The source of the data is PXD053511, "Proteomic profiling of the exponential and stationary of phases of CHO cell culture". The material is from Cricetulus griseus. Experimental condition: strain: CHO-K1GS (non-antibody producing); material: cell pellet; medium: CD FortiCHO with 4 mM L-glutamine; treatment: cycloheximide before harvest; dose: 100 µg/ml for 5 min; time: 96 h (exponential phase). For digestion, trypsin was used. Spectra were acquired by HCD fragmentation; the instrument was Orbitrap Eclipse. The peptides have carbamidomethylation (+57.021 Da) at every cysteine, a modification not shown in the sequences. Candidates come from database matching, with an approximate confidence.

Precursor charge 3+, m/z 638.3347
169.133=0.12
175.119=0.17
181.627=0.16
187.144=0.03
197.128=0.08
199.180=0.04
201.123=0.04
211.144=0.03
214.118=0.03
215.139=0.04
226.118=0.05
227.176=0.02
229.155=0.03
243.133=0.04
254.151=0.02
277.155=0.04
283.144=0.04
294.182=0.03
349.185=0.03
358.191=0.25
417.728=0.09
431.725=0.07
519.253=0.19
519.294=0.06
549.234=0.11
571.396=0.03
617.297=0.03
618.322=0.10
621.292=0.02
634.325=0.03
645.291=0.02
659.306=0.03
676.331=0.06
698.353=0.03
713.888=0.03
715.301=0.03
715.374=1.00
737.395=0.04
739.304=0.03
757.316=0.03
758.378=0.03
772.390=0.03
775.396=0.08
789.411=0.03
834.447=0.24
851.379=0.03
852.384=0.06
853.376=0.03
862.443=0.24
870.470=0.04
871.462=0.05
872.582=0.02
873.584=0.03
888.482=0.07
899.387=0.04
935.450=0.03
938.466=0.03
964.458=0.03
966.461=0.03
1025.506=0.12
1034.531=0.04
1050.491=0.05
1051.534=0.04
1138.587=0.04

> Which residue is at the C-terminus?
It is arginine (R).

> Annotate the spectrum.
169.133 internal-PV-CO, 175.119 y1, 197.128 internal-PV, 199.180 internal-LL-CO, 201.123 internal-VT, 214.118 b2, 227.176 internal-LL, 277.155 internal-YL, 349.185 y6-H2O++, 358.191 y6++, 431.725 y7++, 519.253 y4, 618.322 y5, 645.291 b6-NH3, 698.353 y6-NH3, 715.374 y6, 758.378 b7-NH3, 775.396 b7, 862.443 y7, 870.470 b8-H2O, 871.462 b8-NH3, 888.482 b8, 1025.506 y8, 1138.587 y9

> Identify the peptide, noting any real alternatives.
VNGLDYLLYFPVTQDR (99%)
Probable co-eluting peptide: LAMQEFMILPVGASTFR, 3+, precursor 637.67. Ions: 737.395 y7, 834.447 y8, 851.379 b7, 964.458 b8